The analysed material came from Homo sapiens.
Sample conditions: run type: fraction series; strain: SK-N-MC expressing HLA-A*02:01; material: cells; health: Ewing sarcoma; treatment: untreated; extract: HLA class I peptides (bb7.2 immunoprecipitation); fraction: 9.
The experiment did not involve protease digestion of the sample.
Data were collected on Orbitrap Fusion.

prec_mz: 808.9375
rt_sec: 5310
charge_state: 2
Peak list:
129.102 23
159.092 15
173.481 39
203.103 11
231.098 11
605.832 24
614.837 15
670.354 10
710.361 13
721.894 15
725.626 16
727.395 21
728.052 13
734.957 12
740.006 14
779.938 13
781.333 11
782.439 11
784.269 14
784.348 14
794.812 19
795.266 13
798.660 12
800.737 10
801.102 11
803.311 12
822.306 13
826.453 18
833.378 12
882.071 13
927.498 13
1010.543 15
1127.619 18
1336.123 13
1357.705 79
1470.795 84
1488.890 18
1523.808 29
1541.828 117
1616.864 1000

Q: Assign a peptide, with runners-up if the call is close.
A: WNGQKLVTTVTEIAG [0.99]

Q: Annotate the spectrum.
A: b6+ = 727.395; b7+ = 826.453; b8+ = 927.498; b10+ = 1127.619; b11++ = 614.837; b12+ = 1357.705; b13+ = 1470.795; b14+ = 1541.828; b6-NH3+ = 710.361; b9-H2O+ = 1010.543; b11-H2O++ = 605.832; b12-H2O++ = 670.354; b14-H2O+ = 1523.808; p+ = 1616.864; immonium W = 159.092

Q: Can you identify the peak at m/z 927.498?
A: At m/z 927.498 the ion is b8+, which denotes the first 8 residues (WNGQKLVT), charge 1+.